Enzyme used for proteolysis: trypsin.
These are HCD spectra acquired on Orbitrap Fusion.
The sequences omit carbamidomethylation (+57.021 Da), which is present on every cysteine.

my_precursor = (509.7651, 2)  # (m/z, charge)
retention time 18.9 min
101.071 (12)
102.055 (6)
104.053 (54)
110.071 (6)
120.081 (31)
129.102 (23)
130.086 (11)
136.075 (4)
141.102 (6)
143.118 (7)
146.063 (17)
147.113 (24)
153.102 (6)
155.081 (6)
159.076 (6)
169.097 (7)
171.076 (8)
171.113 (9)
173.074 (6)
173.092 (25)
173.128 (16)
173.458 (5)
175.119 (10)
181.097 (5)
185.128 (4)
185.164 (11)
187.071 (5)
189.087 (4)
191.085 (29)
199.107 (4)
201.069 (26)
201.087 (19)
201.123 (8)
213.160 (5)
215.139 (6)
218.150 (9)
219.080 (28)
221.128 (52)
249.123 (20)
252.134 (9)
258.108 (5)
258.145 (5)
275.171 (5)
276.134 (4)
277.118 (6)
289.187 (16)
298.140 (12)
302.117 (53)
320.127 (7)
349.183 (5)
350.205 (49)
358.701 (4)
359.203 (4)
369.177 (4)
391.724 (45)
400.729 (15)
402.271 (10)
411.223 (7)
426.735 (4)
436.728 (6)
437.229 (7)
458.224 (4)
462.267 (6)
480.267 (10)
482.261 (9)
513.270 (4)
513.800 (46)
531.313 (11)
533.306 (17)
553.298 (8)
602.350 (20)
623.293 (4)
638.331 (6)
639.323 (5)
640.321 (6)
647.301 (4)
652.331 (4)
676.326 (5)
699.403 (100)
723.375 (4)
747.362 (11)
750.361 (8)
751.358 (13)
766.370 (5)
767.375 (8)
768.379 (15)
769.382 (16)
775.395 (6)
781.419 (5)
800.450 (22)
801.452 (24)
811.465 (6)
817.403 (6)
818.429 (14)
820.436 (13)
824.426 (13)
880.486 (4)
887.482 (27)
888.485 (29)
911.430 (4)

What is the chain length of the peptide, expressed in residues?
Length: 10 residues.

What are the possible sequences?
  MSTPAEIAAK (99%)

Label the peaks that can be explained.
102.06 = E immonium | 104.05 = M immonium | 129.10 = y1-H2O+ | 130.09 = y1-NH3+ | 141.10 = internal PA-CO | 147.11 = y1+ | 169.10 = internal PA | 171.08 = internal ST-H2O | 171.11 = internal TP-CO | 173.09 = internal AE-CO | 181.10 = internal TP-H2O | 185.13 = internal IA | 189.09 = internal ST | 191.09 = a2+ | 199.11 = internal TP | 201.07 = b2-H2O+ | 201.09 = internal AE | 201.12 = y2-NH3+ | 218.15 = y2+ | 219.08 = b2+ | 289.19 = y3+ | 298.14 = internal PAE | 302.12 = b3-H2O+ | 320.13 = b3+ | 350.21 = y7++ | 391.72 = y8-H2O++ | 400.73 = y8++ | 402.27 = y4+ | 411.22 = internal PAEI | 482.26 = internal PAEIA | 531.31 = y5+ | 553.30 = internal PAEIAA | 602.35 = y6+ | 699.40 = y7+ | 800.45 = y8+ | 887.48 = y9+ | 888.49 = y9+ 13C

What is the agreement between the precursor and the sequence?
By calculation the m/z is 509.7655, which means an error of -0.8 ppm.

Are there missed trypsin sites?
None present.

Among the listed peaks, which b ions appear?
b2 and b3.

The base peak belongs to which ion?
The ion observed at m/z 699.403 is y7+. It represents the last 7 residues (PAEIAAK), charge 1+.